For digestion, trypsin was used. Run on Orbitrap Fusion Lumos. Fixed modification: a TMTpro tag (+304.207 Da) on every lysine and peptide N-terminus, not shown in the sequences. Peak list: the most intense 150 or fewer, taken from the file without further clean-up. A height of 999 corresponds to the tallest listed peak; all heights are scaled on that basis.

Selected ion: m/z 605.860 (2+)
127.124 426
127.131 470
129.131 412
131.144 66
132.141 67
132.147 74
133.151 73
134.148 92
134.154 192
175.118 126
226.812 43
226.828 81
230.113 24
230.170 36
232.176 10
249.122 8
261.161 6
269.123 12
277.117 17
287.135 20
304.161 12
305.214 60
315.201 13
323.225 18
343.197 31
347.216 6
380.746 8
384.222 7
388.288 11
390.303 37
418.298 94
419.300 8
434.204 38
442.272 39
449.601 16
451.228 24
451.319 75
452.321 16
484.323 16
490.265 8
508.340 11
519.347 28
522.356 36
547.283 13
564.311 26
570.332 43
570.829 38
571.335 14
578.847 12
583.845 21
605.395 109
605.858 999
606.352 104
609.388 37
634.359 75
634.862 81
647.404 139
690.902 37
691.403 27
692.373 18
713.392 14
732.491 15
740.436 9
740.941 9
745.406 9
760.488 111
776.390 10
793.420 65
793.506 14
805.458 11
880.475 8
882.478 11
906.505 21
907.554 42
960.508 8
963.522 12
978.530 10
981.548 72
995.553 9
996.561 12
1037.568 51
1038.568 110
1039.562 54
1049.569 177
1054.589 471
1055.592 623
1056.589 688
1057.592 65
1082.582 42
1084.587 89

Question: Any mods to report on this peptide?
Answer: No, none to report.

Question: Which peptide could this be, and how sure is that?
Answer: ITQLFER
Reliability: 0.99

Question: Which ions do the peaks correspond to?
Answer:
| m/z | ion |
|---|---|
| 605.858 | prec(2+) |
| 127.131 | tag reporter |
| 127.124 | tag reporter |
| 129.131 | tag reporter |
| 134.154 | tag reporter |
| 647.404 | b3 |
| 175.118 | y1 |
| 760.488 | b4 |
| 418.298 | b1 |
| 134.148 | tag reporter |
| 132.147 | tag reporter |
| 133.151 | tag reporter |
| 132.141 | tag reporter |
| 131.144 | tag reporter |
| 793.420 | y6 |
| 305.214 | tag ion |
| 907.554 | b5 |
| 434.204 | y3-NH3 |
| 390.303 | a1 |
| 519.347 | b2 |
| 564.311 | y4 |
| 451.228 | y3 |
| 287.135 | y2-NH3 |
| 692.373 | y5 |
| 732.491 | a4 |
| 547.283 | y4-NH3 |
| 304.161 | y2 |
| 776.390 | y6-NH3 |
| 419.300 | b1 13C |

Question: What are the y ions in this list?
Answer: y1, y2, y3, y4, y5 and y6.

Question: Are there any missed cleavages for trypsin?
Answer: The peptide contains none.

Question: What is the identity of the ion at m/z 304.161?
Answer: That's y2 at m/z 304.161, in other words the last 2 residues (ER), charge 1+.